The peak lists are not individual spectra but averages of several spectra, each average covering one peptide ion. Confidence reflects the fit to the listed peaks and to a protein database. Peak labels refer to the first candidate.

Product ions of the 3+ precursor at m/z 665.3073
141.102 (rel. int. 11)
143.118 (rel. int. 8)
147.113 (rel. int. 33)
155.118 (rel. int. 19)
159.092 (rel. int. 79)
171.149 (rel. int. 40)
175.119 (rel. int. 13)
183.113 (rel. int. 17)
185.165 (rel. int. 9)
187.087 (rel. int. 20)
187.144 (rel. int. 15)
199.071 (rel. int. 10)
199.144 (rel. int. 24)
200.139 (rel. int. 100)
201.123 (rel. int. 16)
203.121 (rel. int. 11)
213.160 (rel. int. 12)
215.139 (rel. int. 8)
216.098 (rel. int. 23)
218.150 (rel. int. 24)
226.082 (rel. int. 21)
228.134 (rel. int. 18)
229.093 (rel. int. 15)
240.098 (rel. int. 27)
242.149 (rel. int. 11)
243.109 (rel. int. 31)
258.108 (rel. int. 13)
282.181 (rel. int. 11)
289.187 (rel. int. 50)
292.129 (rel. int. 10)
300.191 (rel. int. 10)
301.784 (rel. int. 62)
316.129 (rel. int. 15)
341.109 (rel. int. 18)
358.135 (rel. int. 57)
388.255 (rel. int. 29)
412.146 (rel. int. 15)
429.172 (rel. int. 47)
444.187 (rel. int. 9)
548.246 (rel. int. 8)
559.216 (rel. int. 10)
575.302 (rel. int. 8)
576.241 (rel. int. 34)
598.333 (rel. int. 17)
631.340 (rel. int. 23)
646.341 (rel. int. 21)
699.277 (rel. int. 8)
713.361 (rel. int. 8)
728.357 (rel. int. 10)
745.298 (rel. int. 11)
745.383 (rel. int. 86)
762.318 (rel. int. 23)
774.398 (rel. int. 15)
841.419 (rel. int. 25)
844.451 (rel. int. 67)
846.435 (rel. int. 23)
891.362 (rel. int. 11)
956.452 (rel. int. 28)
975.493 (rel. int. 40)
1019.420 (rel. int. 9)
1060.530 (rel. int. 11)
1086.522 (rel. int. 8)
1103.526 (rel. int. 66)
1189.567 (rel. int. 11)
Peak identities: y1 +K = 147.11, y2 +A = 218.15, y3 +A = 289.19, y4 +V = 388.26, y6 +NE = 631.34, y7 +N = 745.38, y8 +V = 844.45, y9 +M = 975.49, b2 +NQ = 243.11, b3 +D = 358.14, b4 +A = 429.17, b5 +F = 576.24, b6 +W = 762.32, b7 +E = 891.36, b8 +Q = 1019.42, y2-H2O = 200.14, y2-NH3 = 201.12, y7-NH3 = 728.36, y10-NH3 = 1086.52, b2-NH3 = 226.08, b3-NH3 = 341.11, b4-NH3 = 412.15, b5-NH3 = 559.22, b6-NH3 = 745.30, a5 = 548.25, internal-NN = 229.09, internal-EQ-H2O = 240.10, internal-VAA = 242.15, internal-EQ = 258.11, internal-WE = 316.13, internal-WEQ = 444.19, imm. W = 159.09
Top candidate: NQDAFWEQMVNNEVAAK - high, 99%
Calculated monoisotopic mass: 1992.9000 Da; Matched intensity: 62%; From protein: Probable zinc protease PqqL (pqqL, P31828)

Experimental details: Sample source (organism): Escherichia coli. How were the ions fragmented? By HCD.